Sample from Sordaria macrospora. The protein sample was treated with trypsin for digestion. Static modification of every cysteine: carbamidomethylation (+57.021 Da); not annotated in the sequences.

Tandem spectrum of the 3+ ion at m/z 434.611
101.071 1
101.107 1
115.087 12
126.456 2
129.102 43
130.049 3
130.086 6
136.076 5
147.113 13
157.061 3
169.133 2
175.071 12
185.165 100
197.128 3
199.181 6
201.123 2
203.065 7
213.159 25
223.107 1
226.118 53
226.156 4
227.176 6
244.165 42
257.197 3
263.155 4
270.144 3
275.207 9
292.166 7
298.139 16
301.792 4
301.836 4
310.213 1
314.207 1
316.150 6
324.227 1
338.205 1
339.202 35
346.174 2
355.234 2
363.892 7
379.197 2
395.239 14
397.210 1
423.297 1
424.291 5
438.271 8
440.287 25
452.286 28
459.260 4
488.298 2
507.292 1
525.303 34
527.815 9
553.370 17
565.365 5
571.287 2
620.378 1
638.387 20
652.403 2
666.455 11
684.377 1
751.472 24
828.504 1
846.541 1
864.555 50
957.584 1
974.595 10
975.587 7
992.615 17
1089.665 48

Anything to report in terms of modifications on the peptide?
Negative.

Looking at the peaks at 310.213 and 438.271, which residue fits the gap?
The gap equals 128.058 and corresponds to glutamine (Q), which has a residue mass of 128.059.

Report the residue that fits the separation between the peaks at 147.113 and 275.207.
The gap comes to 128.094. The residue that fits is lysine (K), residue mass 128.095.

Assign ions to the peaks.
y1 +K (147.113) | y2 +K (275.207) | y4 +SY (525.303) | y4^2 (263.155) | y5 +I (638.387) | y6 +L (751.472) | y8 +QL (992.615) | y9 +P (1089.665) | y9^3 (363.892) | b2 +LV (213.159) | b3 +P (310.213) | b4 +Q (438.271) | b8 (864.555) | y1-H2O (129.102) | y1-NH3 (130.086) | y2-H2O (257.197) | y4-H2O (507.292) | y5-H2O (620.378) | y8-H2O (974.595) | y8-NH3 (975.587) | y8-NH3^2 (488.298) | b8-H2O (846.541) | a2 (185.165) | int(VP-CO) (169.133) | int(VP) (197.128) | int(LL-CO) (199.181) | int(IS) (201.123) | int(PQ) (226.118) | int(LL) (227.176) | int(YK) (292.166) | int(LIS) (314.207) | int(PQL) (339.202) | int(QLL) (355.234) | int(SYK) (379.197) | int(PQLL) (452.286) | int(PQLLIS) (652.403) | Imm-Q (101.071) | Imm-K (101.107) | Imm-Y (136.076)

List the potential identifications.
LVPQLLISYKK (99%)
Probably mixed in: DSLLPVPK, 2+, precursor 434.76. Ions: b2 (203.065) | y2 (244.165) | b3 (316.150) | y4 (440.287) | y5 (553.370) | y6 (666.455)